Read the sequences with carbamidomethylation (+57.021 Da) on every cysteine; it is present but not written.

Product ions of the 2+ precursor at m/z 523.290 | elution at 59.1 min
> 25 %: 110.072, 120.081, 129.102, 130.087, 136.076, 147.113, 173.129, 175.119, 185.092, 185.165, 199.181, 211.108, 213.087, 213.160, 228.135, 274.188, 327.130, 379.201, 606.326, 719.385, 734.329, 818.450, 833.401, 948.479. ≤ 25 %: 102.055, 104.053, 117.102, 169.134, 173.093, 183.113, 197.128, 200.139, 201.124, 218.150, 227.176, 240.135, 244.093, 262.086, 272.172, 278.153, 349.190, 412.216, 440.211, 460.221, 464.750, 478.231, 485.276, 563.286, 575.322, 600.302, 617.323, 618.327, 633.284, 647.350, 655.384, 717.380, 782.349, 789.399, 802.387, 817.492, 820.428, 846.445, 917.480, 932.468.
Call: VQVGSPVTMK
Reliability: confident, 99%
PTMs: none | Formula: C45H80N12O14S | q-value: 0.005 | Neutral mass: 1044.565 Da
Labelled peaks:
m/z 147.11: y1
m/z 278.15: y2
m/z 379.20: y3
m/z 575.32: y5
m/z 818.45: y8
m/z 228.14: b2
m/z 129.10: y1-H2O
m/z 130.09: y1-NH3
m/z 464.75: y9-H2O++
m/z 211.11: b2-NH3
m/z 200.14: a2
m/z 104.05: immonium M

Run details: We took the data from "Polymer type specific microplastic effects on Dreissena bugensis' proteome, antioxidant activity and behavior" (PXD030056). The biological material was derived from Dreissena rostriformis bugensis. Conditions of this sample: material: digestive gland. Digested with trypsin. The instrument was Q Exactive HF-X.